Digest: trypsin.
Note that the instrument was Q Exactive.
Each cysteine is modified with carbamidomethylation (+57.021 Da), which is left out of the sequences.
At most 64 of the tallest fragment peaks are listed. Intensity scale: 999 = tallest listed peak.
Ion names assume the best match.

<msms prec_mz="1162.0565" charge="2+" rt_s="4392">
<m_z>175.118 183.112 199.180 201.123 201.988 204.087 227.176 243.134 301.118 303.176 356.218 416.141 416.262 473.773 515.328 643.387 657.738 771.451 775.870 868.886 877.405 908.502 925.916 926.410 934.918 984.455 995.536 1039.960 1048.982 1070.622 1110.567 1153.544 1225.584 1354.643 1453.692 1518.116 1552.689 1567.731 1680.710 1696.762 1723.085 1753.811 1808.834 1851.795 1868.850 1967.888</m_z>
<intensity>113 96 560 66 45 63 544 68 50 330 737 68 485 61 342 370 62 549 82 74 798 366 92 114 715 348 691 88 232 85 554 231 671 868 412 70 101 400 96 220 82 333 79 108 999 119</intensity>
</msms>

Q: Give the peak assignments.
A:
  175.118 y1 +R
  303.176 y2 +Q
  416.262 y3 +I
  515.328 y4 +V
  643.387 y5 +Q
  771.451 y6 +Q
  908.502 y7 +H
  995.536 y8 +S
  1110.567 y9 +D
  1225.584 y10 +D
  1354.643 y11 +E
  1453.692 y12 +V
  1567.731 y13 +N
  1696.762 y14 +E
  1753.811 y15 +G
  877.405 y15^2
  1868.850 y16 +N[+0.9840]
  934.918 y16^2
  1967.888 y17 +V
  984.455 y17^2
  1048.982 y18^2 +E
  227.176 b2 +II
  356.218 b3 +E
  1552.689 b14
  1680.710 b15 +Q
  775.870 y13-NH3^2
  868.886 y15-NH3^2
  1851.795 y16-NH3
  925.916 y16-H2O^2
  926.410 y16-NH3^2
  1039.960 y18-H2O^2
  199.180 a2
  1153.544 prec-NH3^2
  243.134 IE internal
  416.141 N[+0.9840]GEN internal

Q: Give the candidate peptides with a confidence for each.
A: IIEVN[+0.9840]GENVEDDSHQQVIQR
Conf.: 99%